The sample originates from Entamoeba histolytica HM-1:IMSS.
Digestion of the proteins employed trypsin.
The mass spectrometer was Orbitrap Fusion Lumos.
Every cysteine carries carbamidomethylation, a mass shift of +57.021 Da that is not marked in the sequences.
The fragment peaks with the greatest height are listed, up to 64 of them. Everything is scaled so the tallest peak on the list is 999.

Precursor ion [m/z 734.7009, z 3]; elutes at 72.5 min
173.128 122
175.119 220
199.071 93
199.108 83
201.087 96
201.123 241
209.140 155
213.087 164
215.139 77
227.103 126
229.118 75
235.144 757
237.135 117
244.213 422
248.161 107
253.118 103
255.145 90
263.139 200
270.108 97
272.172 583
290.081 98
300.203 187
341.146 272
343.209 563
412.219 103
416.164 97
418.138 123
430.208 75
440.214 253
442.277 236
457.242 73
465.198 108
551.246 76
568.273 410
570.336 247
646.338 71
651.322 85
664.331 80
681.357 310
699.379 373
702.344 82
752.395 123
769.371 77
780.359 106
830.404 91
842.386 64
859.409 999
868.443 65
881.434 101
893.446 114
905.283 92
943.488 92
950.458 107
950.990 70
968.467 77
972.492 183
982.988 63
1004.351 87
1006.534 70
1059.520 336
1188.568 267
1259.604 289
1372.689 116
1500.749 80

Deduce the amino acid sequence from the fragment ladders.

A neutral mass of 2201.081 Da follows from the precursor at m/z 734.7009 with charge 3+.

We read the y series from the C-terminus, starting from water plus a proton (19.018):
y1 175.119: +156.101 = R
y2 272.172: +97.053 = P
y3 343.209: +71.037 = A
y4 442.277: +99.068 = V
y5 570.336: +128.059 = Q
y6 699.379: +129.043 = E
y7 859.409: +160.030 = C(+57.02)
y8 972.492: +113.083 = L/I
y9 1059.520: +87.028 = S
y10 1188.568: +129.048 = E
y11 1259.604: +71.036 = A
y12 1372.689: +113.085 = L/I
y13 1500.749: +128.060 = Q
Between the last y ion and the whole peptide (MH+): 701.34 = a gap, not read here

b ladder, starting at 1.007 for a proton, read from the N-terminus:
b2 263.139: +262.132 = a mass that would fit V + Y
b 702.344: +439.205 = a gap, not read here
b 830.404: +128.060 = Q
b 943.488: +113.084 = L/I

These singly charged ions give only part of the sequence: [262.132 Da][439.205 Da]QLAESLCEQVAPR. Mass does not tell L from I, so L stands for either.

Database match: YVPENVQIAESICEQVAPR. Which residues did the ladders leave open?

Gap 262.132 -> YV (262.132)
Gap 439.205 -> PENV (439.207)
Whole peptide: calculated 2201.079 Da, measured 2201.081.

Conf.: confident, 99%
Assigned peaks:
- 173.128: int. SI-CO
- 175.119: y(1)
- 199.108: int. PE-CO
- 201.087: int. AE
- 201.123: int. SI
- 227.103: int. PE
- 235.144: a(2)
- 255.145: y(2)-NH3
- 263.139: b(2)
- 272.172: y(2)
- 290.081: int. CE
- 341.146: int. PEN
- 343.209: y(3)
- 418.138: int. CEQ
- 430.208: y(7) 2+
- 440.214: int. VPEN
- 442.277: y(4)
- 568.273: int. PENVQ
- 570.336: y(5)
- 681.357: int. PENVQI
- 699.379: y(6)
- 702.344: b(6)
- 830.404: b(7)
- 842.386: y(7)-NH3
- 859.409: y(7)
- 943.488: b(8)
- 972.492: y(8)
- 1059.520: y(9)
- 1188.568: y(10)
- 1259.604: y(11)
- 1372.689: y(12)
- 1500.749: y(13)